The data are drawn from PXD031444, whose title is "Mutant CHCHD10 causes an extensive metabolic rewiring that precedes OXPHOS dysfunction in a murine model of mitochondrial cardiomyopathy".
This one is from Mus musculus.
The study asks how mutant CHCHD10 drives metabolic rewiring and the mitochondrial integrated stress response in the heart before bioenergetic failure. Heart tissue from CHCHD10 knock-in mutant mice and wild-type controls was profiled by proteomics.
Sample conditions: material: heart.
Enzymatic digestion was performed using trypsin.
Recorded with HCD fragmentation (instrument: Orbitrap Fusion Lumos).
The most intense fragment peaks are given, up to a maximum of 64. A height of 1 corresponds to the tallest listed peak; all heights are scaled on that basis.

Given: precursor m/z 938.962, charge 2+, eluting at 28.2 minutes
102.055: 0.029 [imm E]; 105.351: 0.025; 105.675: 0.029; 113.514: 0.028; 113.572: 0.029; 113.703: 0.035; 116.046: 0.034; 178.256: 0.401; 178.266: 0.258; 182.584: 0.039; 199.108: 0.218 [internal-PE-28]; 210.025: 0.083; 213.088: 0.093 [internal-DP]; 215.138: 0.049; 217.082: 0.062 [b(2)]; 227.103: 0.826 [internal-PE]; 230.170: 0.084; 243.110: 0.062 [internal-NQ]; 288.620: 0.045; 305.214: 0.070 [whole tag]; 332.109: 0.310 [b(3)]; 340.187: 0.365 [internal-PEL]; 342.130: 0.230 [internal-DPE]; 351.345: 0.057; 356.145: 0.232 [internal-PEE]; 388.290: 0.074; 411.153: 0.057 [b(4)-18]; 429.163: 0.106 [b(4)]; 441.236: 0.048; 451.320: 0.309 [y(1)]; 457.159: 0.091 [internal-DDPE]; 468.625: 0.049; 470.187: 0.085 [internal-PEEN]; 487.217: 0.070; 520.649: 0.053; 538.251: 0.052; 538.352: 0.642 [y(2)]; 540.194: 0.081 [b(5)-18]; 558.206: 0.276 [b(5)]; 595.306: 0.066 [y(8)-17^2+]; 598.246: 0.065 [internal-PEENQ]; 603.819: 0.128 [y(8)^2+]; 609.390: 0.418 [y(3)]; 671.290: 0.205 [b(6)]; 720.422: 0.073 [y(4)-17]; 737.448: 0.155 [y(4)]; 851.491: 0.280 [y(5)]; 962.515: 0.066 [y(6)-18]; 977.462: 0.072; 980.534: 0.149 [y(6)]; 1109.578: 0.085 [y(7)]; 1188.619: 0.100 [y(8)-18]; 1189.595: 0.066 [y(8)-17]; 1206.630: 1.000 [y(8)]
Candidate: TDDPELPEENQASK[+304.2071]
ID confidence: near certain, 99%
Modifications: a TMTpro tag on K14
Molecular formula: C72[13C]7H126N18[15N]2O32
Calculated mass: 1875.9023 Da
Bond coverage: 12 of 13
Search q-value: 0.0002